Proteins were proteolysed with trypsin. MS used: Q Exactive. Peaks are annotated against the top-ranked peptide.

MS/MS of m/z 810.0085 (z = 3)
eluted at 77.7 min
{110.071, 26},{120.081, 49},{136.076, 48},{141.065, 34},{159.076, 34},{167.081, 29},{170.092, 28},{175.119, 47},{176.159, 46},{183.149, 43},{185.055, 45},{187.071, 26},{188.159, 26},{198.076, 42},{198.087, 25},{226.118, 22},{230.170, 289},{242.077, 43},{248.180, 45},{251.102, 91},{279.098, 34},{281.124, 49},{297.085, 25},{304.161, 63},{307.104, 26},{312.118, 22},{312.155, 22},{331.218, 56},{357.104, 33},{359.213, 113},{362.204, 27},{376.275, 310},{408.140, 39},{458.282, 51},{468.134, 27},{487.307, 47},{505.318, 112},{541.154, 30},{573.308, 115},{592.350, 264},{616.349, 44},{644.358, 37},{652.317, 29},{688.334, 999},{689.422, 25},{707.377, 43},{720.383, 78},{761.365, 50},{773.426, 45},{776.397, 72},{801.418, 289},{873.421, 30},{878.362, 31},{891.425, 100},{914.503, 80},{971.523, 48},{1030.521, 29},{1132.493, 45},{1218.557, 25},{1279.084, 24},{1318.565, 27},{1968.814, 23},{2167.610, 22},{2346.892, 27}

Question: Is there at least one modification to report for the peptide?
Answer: Yes. To be listed: a TMT 6/10/11-plex tag on the N-terminus, phosphorylation on S10, phosphorylation on S13 and a TMT 6/10/11-plex tag on K17.

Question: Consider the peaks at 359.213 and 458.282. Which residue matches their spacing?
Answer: A residue mass of 99.068, that of valine (V), matches the observed gap of 99.069.

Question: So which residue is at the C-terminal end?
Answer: Lysine (K).

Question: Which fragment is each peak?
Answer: 159.076 (internal-GE-CO), 187.071 (internal-GE), 230.170 (whole tag), 331.218 (a1), 359.213 (b1), 376.275 (y1), 458.282 (b2), 487.307 (y2-H2O), 505.318 (y2), 573.308 (b3), 592.350 (y3), 688.334 (b4), 707.377 (y4), 773.426 (a5), 776.397 (y5-H3PO4), 801.418 (b5), 891.425 (y6-H3PO4), 914.503 (b6), 971.523 (b7)

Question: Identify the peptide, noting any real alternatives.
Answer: (tmt)-EVDDILGEGS(ph)DDS(ph)DSEK(tmt)
Confidence: very high
Other candidates: n/a

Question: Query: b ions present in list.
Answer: b1, b2, b3, b4, b5, b6 and b7.